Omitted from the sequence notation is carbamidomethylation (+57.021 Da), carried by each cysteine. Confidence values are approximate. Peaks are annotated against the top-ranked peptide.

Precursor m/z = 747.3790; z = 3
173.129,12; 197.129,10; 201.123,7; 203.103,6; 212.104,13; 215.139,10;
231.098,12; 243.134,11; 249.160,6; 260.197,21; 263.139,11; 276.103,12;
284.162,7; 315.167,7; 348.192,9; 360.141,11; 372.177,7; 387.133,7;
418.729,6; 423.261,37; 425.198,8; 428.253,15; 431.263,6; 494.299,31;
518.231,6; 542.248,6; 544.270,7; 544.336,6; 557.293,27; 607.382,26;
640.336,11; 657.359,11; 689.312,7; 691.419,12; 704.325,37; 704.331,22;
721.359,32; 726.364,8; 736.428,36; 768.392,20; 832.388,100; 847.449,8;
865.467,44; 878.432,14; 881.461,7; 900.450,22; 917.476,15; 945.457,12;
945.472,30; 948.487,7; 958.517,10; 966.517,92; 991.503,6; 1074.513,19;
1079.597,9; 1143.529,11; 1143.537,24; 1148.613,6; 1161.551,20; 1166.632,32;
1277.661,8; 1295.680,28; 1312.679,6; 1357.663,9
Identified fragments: 260.197 y2, 423.261 y3, 494.299 y4, 607.382 y5, 736.428 y6, 865.467 y7, 966.517 y8, 1079.597 y9, 1166.632 y10, 1295.680 y11, 315.167 b3, 428.253 b4, 557.293 b5, 704.331 b6, 832.388 b7, 945.472 b8, 1074.513 b9, 1161.551 b10, 1148.613 y10-H2O, 1277.661 y11-H2O, 640.336 b6-CH4SO, 768.392 b7-CH4SO, 1143.537 b10-H2O, 1357.663 b12-H2O, 900.450 b16-H2O²⁺, 917.476 a8, 173.129 internal SL-CO, 197.129 internal LT-H2O, 201.123 internal SL, 203.103 internal TE-CO, 215.139 internal LT, 231.098 internal TE, 243.134 internal LE, 276.103 internal M[+15.9949]Q, 348.192 internal LAY, 360.141 internal TEE, 372.177 internal EEL, 518.231 internal LEM[+15.9949]Q
Top hit: KADLEM[+15.9949]QIESLTEELAYLK
Probability correct: 0.90
Mods: oxidation on M6
Theoretical neutral mass: 2239.1294 Da
Share of listed intensity explained: 75%
Cleavages seen: 15 of 18
Measured neutral mass: 2239.115 Da

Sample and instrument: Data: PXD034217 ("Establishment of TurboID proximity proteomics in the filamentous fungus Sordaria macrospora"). Material from Sordaria macrospora was analysed. Recorded for this sample: material: mycelium; medium: Sordaria Westergaard's medium with 50 nM biotin and 40 mg/L arginine; time: 4 days growth; treatment: biotin boost 10 µM, 30 min; extract: biotin affinity purification (Strep-Tactin). Protease for the digest: trypsin. Source instrument: Q Exactive HF. Where isotope peaks gave a fragment's charge, it was converted to its singly charged m/z.